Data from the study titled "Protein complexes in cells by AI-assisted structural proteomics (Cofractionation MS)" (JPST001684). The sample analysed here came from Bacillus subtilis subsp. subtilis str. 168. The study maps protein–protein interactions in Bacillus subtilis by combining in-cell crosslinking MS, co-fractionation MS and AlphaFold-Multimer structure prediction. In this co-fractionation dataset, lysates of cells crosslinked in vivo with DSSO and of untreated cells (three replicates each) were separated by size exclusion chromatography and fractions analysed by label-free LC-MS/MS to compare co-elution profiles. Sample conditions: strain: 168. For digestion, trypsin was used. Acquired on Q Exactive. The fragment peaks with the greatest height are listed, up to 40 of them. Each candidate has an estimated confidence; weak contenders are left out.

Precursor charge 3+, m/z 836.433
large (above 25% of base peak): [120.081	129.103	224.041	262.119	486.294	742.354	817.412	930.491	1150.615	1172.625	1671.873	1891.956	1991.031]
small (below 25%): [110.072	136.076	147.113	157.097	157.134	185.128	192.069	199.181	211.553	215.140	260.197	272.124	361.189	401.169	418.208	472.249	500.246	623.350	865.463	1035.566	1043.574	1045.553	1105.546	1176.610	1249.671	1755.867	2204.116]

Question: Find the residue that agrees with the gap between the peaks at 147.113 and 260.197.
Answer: Subtraction gives 113.084, which matches the residue mass of leucine or isoleucine (L/I) (113.084).

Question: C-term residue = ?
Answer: Lysine (K)

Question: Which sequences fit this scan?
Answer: GVFNVVYGAHDVVN[Deamidated]GILEHPEIK (0.90)

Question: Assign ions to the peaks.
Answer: 110.072 (imm H) | 120.081 (imm F) | 129.103 (a2) | 136.076 (imm Y) | 147.113 (y1) | 157.097 (b2) | 260.197 (y2) | 262.119 (internal-FN) | 272.124 (internal-VN[Deamidated]G) | 361.189 (internal-VFN) | 418.208 (b4) | 486.294 (y4) | 500.246 (b5-NH3) | 623.350 (y5) | 1045.553 (y19²⁺) | 1150.615 (y10) | 1249.671 (y11) | 1671.873 (y15) | 1891.956 (y17) | 1991.031 (y18) | 2204.116 (y20)

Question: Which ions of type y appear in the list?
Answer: y1, y2, y4, y5, y10, y11, y15, y17, y18, y19 and y20.

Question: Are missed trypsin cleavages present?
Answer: The peptide contains none.

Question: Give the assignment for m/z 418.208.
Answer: That peak, m/z 418.208, is b4: the first 4 residues (GVFN), charge 1+.

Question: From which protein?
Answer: Malonate-semialdehyde dehydrogenase (iolA, P42412), residues 200 to 222.